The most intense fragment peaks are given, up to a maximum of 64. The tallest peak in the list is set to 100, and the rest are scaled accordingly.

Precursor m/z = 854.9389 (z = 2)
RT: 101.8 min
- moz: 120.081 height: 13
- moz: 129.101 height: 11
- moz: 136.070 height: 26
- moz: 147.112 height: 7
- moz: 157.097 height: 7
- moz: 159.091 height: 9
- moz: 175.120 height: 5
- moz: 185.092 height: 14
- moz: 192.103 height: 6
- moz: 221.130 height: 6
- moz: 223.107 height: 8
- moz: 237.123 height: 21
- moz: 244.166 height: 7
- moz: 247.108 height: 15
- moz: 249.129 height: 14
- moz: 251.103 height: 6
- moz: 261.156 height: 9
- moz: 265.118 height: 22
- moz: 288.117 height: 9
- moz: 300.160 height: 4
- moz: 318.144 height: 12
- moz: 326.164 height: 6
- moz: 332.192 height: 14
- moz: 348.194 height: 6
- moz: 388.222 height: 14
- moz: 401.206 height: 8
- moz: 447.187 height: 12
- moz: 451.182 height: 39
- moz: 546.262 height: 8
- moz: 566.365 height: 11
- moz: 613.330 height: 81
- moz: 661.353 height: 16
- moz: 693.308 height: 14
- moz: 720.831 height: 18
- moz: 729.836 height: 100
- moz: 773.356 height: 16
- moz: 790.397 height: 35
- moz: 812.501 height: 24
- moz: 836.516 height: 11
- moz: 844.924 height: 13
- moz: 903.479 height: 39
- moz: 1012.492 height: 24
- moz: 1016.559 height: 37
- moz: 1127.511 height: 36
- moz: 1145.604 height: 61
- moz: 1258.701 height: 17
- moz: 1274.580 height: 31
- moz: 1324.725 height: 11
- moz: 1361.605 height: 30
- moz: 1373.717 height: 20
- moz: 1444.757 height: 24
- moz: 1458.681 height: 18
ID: YTADIELLETDIANK
P(correct): 99%
Chemical formula: C75H121N17O28
Monoisotopic mass: 1707.8567 Da
Error: +3.8 ppm
Share of listed intensity explained: 43%
Bonds covered: 11 of 14
Stretches of unproven order: Y1-T2, T10-I12
Identified fragments:
ion	m/z
y(10)	1145.604
y(8)	903.479
b(4)	451.182
y(9)	1016.559
y(7)	790.397
y(13)	1444.757
b(2)	265.118
a(2)	237.123
y(12)	1373.717
y(11)	1258.701
y(6)	661.353
b(2)-H2O	247.108
b(6)	693.308
y(3)	332.192
b(3)-H2O	318.144
y(1)-H2O	129.101
y(2)	261.156
TAD internal	288.117
b(5)-H2O	546.262
TADI internal	401.206
y(1)	147.112

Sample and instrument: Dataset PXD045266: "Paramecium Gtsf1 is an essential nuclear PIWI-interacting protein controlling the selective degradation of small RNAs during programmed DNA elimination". Sample source (organism): Paramecium triaurelia. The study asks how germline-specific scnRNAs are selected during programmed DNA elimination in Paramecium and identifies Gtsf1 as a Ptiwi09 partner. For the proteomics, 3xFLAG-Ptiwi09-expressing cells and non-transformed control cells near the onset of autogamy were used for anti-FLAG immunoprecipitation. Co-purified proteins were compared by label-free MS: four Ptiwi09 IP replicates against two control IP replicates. Sample details: strain: 51; material: whole cells; time: about 1.5 h before onset of autogamy; extract: anti-FLAG immunoprecipitation. For digestion, trypsin was used. The instrument used was LTQ Orbitrap Elite.